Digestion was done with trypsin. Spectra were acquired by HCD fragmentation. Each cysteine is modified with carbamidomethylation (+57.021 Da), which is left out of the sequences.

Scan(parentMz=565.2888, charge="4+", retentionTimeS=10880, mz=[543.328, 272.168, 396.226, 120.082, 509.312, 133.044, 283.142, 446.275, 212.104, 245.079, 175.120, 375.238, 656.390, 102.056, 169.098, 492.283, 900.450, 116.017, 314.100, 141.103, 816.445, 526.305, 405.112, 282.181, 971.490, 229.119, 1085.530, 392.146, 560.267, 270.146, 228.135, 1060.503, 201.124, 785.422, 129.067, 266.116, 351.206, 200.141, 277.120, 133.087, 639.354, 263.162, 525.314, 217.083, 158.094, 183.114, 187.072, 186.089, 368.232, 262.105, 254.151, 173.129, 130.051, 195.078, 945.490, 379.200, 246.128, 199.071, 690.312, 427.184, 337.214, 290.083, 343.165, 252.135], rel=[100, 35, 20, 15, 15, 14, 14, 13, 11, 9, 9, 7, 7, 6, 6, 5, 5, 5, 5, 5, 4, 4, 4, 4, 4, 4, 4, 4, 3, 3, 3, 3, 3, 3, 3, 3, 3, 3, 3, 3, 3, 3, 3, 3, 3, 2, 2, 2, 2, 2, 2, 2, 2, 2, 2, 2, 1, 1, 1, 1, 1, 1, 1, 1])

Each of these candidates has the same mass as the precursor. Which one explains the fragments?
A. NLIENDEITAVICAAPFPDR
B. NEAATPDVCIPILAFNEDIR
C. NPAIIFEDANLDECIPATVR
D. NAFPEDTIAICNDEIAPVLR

Which one? C, NPAIIFEDANLDECIPATVR. b and y ions matched to peaks: 2 for A, 1 for B, 15 for C and 2 for D.

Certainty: very high, 99%
Peak assignments:
m/z 102.056: imm. E
m/z 120.082: imm. F
m/z 133.044: imm. C(cam)
m/z 141.103: PA-CO internal
m/z 158.094: y1-NH3
m/z 169.098: PA internal
m/z 173.129: TV-CO internal
m/z 175.120: y1
m/z 183.114: TV-H2O internal
m/z 186.089: AN internal
m/z 187.072: DA internal
m/z 195.078: b2-NH3
m/z 200.141: NL-CO internal
m/z 201.124: TV internal
m/z 212.104: b2
m/z 217.083: ED-CO internal
m/z 228.135: NL internal
m/z 229.119: LD internal
m/z 245.079: ED internal
m/z 252.135: PAT-H2O internal
m/z 263.162: y5-H2O 2+
m/z 266.116: b3-NH3
m/z 270.146: PAT internal
m/z 272.168: y5 2+
m/z 277.120: FE internal
m/z 282.181: PAI internal
m/z 283.142: b3
m/z 290.083: EC internal
m/z 343.165: NLD internal
m/z 368.232: a4
m/z 375.238: y3
m/z 379.200: b4-NH3
m/z 392.146: FED internal
m/z 396.226: b4
m/z 405.112: DEC internal
m/z 446.275: y4
m/z 492.283: b5-NH3
m/z 509.312: b5
m/z 525.314: y5-H2O
m/z 526.305: y5-NH3
m/z 543.328: y5
m/z 639.354: b6-NH3
m/z 785.422: b7
m/z 816.445: y7
m/z 900.450: b8
m/z 945.490: y8
m/z 971.490: b9
m/z 1085.530: b10